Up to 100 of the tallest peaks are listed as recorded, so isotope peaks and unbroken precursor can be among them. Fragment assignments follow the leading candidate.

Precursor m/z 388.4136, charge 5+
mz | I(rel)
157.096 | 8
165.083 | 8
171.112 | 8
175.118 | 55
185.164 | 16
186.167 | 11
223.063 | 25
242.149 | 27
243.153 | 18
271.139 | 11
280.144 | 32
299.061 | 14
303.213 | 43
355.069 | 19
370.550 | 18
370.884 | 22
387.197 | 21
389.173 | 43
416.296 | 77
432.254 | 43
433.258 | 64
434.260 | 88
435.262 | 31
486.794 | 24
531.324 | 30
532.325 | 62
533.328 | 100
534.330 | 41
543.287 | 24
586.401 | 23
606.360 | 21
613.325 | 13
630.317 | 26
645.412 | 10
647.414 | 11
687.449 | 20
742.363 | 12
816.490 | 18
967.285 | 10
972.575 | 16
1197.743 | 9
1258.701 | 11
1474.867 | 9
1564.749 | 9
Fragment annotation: 416.296 (y3); 175.118 (y1); 303.213 (y2); 486.794 (y9(2+)); 586.401 (y5); 370.884 (y10(3+) iso1); 687.449 (y6); 816.490 (y7); 370.550 (y10(3+)); 972.575 (y9)
Putative peptide: SDREVLEHGVETGIIKR
How sure: confident
Other possibilities: none
Mods: none; Formula: C82H140N26O28; Intensity explained: 26%; Bonds covered: 8 of 16; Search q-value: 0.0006; Species: Mycolicibacterium smegmatis

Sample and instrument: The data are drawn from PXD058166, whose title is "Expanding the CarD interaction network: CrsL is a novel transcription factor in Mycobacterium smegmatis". The sample was prepared from Mycolicibacterium smegmatis. Experimental condition: material: cells; genotype: ApeB-FLAG; treatment: anhydrotetracycline induction; dose: 10 ng/mL anhydrotetracycline; time: stationary phase (24 h); medium: Middlebrook 7H9 with 0.2% glycerol and 0.05% Tween 80; extract: anti-FLAG immunoprecipitation eluate. Proteolytic enzyme: trypsin. Instrument used: Orbitrap Fusion Lumos. Fragmentation used: HCD.